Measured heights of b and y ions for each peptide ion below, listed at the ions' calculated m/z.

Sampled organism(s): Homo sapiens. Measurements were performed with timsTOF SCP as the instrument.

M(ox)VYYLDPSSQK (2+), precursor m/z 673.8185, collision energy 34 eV
247.1111 25 b2
275.1714 7 y2
362.2034 44 y3
410.1744 66 b3
449.2354 32 y4
546.2882 100 y5
573.2377 28 b4
661.3151 20 y6
686.3218 16 b5
774.3992 14 y7
801.3488 12 b6
937.4625 21 y8
1100.5259 59 y9
1199.5942 8 y10

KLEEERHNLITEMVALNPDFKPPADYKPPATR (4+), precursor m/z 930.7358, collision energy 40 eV
416.7374 62 y7^2
541.3093 52 y5
558.2958 53 y10^2
606.8222 44 y11^2
631.8462 47 b10^2
669.4042 40 y6
746.8914 58 b12^2
812.4116 48 b13^2
832.4676 24 y7
850.4437 25 y15^2
861.9458 51 b14^2
897.4644 100 b15^2
954.0064 79 b16^2
964.0073 28 y17^2
999.5258 60 y18^2
1011.0278 56 b17^2
1059.5542 38 b18^2
1149.6011 35 b9
1212.6372 20 y11
1229.6254 62 y22^2
1254.6494 45 b21^2

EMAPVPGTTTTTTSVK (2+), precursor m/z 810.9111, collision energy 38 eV
261.0904 66 b2
332.1275 57 b3
429.1802 63 b4
528.2487 56 b5
636.3563 65 y6
838.4517 56 y8
939.4993 35 y9
996.5208 100 y10
1093.5736 88 y11
1192.6420 45 y12
1289.6947 9 y13
1360.7318 31 y14

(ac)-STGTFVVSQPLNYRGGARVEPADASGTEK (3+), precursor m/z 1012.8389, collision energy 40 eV
389.1667 61 b4
536.2351 82 b5
592.2937 39 y6
635.3035 34 b6
821.4040 53 b8
1044.5271 100 y20^2

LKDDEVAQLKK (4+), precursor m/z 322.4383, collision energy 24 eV
242.1863 73 b2
275.2078 67 y2
357.2133 92 b3
388.2918 84 y3
472.2402 100 b4
516.3504 62 y4
587.3875 76 y5
601.2828 99 b5
686.4559 30 y6

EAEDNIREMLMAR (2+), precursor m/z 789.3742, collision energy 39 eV
330.1296 100 b3
377.1966 69 y3
445.1565 34 b4
490.2806 60 y4
559.1995 41 b5
621.3211 19 y5
750.3637 65 y6
828.3846 56 b7
957.4272 48 b8

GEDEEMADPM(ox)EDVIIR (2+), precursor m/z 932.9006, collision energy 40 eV
401.2871 76 y3
431.1409 97 b4
560.1835 64 b5
691.2239 65 b6
744.4250 63 y6
762.2610 100 b7
877.2880 47 b8
988.5132 40 y8
1103.5402 54 y9
1174.5773 53 y10

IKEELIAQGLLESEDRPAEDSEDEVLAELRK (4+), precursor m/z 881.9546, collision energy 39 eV
242.1863 88 b2
416.2980 18 y3
616.3777 56 y5
712.9034 100 b13^2
797.4767 40 b7
925.5353 77 b8
1642.3124 8 y29^2

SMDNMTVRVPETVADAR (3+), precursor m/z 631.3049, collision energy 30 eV
246.1561 50 y2
334.1067 52 b3
429.7194 74 y8^2
432.2201 100 y4
448.1497 32 b4
468.2073 73 b8^2
517.7415 67 b9^2
531.2885 39 y5
557.3042 47 y10^2
579.1901 35 b5
632.3362 69 y6
657.3622 45 y12^2
722.8824 75 y13^2
730.8472 58 b13^2
761.3788 33 y7
779.9039 47 y14^2
837.4174 62 y15^2
858.4316 41 y8
957.5000 20 y9

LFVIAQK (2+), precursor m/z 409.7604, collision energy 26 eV
261.1598 42 b2
275.1714 40 y2
346.2085 53 y3
360.2282 30 b3
459.2926 100 y4
558.3610 80 y5
672.4079 51 b6
705.4294 42 y6

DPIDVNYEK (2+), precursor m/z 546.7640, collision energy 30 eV
213.0870 100 b2
326.1711 38 b3
439.2187 51 y3
441.1980 56 b4
553.2617 32 y4
652.3301 35 y5
767.3570 58 y6
880.4411 48 y7